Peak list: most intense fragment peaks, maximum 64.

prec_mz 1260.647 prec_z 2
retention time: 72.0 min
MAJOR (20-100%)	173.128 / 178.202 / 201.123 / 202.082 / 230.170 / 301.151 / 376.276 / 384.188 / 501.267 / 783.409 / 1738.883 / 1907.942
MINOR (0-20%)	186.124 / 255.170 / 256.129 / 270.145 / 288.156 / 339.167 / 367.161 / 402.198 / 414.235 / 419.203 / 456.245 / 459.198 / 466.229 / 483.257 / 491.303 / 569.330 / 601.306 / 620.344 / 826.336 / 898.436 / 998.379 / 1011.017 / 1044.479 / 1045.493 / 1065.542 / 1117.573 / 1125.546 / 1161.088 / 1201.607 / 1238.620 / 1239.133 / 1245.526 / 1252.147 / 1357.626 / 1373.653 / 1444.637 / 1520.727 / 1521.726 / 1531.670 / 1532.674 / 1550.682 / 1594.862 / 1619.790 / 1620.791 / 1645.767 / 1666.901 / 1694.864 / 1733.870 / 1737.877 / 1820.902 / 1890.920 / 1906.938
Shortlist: {"TVSNVISSIVFGDRFDYEDK[TMT6plex]": "99%"}
Calculated monoisotopic mass: 2519.2747 Da; Share of listed intensity explained: 55%; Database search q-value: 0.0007; Neutral mass: 2519.279 Da
Labelled peaks: 173.13 is a2; 201.12 is b2; 202.08 is int(SN); 230.17 is intact tag; 270.15 is b3-H2O; 288.16 is b3; 301.15 is int(VSN); 376.28 is y1; 384.19 is b4-H2O; 402.20 is b4; 414.24 is int(SNVI); 419.20 is int(DRF); 483.26 is b5-H2O; 491.30 is y2; 501.27 is b5; 620.34 is y3; 783.41 is y4; 898.44 is y5; 1201.61 is y7; 1373.65 is y9; 1520.73 is y10; 1521.73 is y10 iso1; 1619.79 is y11; 1620.79 is y11 iso1; 1737.88 is b16; 1906.94 is y14

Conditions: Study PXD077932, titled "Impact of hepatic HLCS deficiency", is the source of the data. In terms of species, the sample is from Mus musculus. Protease for the digest: trypsin. These are HCD spectra acquired on Orbitrap Fusion Lumos.